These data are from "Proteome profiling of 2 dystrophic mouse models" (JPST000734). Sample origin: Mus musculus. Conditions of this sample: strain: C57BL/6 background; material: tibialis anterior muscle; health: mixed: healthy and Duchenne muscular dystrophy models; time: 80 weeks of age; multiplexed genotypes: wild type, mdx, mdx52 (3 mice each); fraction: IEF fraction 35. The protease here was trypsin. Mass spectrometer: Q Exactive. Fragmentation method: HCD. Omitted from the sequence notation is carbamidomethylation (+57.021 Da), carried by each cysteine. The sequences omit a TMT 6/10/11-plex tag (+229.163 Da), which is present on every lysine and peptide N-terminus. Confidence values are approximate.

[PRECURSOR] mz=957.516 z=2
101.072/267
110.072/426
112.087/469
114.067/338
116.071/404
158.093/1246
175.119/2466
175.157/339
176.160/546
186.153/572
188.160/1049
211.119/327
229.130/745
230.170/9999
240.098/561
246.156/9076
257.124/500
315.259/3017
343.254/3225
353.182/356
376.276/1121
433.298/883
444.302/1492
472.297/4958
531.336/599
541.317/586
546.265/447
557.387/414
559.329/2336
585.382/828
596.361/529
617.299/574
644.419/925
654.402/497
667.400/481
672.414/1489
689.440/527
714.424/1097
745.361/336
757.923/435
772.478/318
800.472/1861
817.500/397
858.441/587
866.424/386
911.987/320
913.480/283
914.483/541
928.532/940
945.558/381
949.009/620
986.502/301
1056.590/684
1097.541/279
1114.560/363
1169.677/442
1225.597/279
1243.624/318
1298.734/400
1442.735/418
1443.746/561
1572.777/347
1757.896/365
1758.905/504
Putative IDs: {"LESLQQQLQAANDAR": "secure, 99%"}
Theoretical neutral mass: 1913.0169 Da
From protein: Nuclear mitotic apparatus protein 1 (Numa1, E9Q7G0)
Species: Mus musculus
Order taken from the database: A11-D13
Peak identities: y1 (175.119), y2 (246.156), y5 (546.265), y6 (617.299), y7 (745.361), y8 (858.441), y9 (986.502), y10 (1114.560), y13 (1442.735), b1 (343.254), b2 (472.297), b3 (559.329), b4 (672.414), b5 (800.472), b6 (928.532), b7 (1056.590), b8 (1169.677), y1-NH3 (158.093), y2-NH3 (229.130), y10-NH3 (1097.541), y11-NH3 (1225.597), b3-H2O (541.317), b4-H2O (654.402), a1 (315.259), a2 (444.302), a3 (531.336), a4 (644.419), a5 (772.478), precursor-NH3++ (949.009), QQ internal (257.124), immonium Q (101.072), immonium R-NH3 (112.087), intact tag (230.170), y13 isotope (1443.746)